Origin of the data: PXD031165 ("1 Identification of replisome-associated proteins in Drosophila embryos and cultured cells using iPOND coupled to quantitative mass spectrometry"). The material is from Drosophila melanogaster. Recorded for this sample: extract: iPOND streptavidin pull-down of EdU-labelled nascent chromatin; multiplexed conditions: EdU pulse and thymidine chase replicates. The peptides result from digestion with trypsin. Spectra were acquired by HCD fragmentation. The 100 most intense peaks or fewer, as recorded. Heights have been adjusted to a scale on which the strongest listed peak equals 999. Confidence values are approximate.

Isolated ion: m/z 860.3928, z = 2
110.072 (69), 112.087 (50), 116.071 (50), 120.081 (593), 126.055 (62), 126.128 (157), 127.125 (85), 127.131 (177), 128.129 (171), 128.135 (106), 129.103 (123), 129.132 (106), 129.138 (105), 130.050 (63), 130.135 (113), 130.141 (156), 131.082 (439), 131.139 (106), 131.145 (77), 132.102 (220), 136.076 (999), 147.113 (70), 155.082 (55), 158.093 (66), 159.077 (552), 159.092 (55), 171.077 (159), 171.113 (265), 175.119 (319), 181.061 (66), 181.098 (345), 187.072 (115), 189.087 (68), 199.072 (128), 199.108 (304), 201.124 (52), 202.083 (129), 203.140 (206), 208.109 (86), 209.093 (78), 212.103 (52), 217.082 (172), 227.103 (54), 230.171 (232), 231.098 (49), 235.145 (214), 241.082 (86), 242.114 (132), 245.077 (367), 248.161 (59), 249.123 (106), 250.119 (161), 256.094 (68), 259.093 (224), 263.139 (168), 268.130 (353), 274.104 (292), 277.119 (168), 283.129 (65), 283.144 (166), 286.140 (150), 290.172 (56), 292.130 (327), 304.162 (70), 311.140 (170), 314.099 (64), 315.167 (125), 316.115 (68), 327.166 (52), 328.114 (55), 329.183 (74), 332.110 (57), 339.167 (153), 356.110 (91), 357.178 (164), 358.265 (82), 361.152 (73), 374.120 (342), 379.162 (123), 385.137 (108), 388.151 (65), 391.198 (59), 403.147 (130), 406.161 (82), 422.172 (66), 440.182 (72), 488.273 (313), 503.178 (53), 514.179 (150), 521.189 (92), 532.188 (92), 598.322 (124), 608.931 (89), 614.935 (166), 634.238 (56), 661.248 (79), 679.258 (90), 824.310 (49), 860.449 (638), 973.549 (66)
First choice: SADEEFYVYQPTSAL (prob. 99%)
Modified residues: none; Chemical formula: C78H110N16O28; Theoretical neutral mass: 1718.7675 Da; Precursor mass error: +2.0 ppm; Intensity explained: 47%; Backbone bonds with an ion: 9 of 14; From protein: Beta-lactamase-like protein 2 homolog (CG12375, Q9VLS9); Species: Drosophila melanogaster; Order not shown by the fragments: S1-A2, Y7-Q10, P11-T12
Interpreted peaks: 132.102 = y1 | 203.140 = y2 | 290.172 = y3 | 488.273 = y5 | 159.077 = b2 | 274.104 = b3 | 403.147 = b4 | 532.188 = b5 | 679.258 = b6 | 598.322 = y6-H2O | 256.094 = b3-H2O | 385.137 = b4-H2O | 514.179 = b5-H2O | 661.248 = b6-H2O | 824.310 = b7-H2O | 268.130 = PTS-H2O internal | 286.140 = PTS internal | 316.115 = ADE internal | 327.166 = QPT internal | 356.110 = DEE-H2O internal | 357.178 = PTSA internal | 374.120 = DEE internal | 388.151 = EEF-H2O internal | 391.198 = VYQ internal | 406.161 = EEF internal | 422.172 = EFY-H2O internal | 440.182 = EFY internal | 521.189 = DEEF internal | 120.081 = immonium F | 136.076 = immonium Y | 126.128 = tag reporter | 127.125 = tag reporter | 127.131 = tag reporter | 128.129 = tag reporter | 128.135 = tag reporter | 129.132 = tag reporter | 129.138 = tag reporter | 130.135 = tag reporter | 130.141 = tag reporter | 131.139 = tag reporter | 131.145 = tag reporter